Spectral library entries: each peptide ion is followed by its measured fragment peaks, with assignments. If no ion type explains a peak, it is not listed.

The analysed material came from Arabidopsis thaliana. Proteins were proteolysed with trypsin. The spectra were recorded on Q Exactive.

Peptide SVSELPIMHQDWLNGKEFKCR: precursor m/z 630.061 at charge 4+
175.118 141 y1
187.107 616 b2
256.128 82 b3-H2O
330.163 185 SEL internal
385.171 115 b4-H2O
434.225 127 y7^2+
491.247 98 y8^2+
607.297 103 PIMHQ internal
667.993 575 y16^3+
682.333 132 y5
705.689 155 y17^3+
753.866 99 y12-NH3^2+
777.714 110 y19^3+
830.899 291 y13^2+
867.446 141 y7
887.408 106 y14-H2O^2+
896.417 378 y14^2+
952.956 97 y15^2+
992.468 360 y16-H2O^2+
1001.484 999 y16^2+
1058.021 162 y17^2+
1280.644 90 y10
Estimated probability: 99%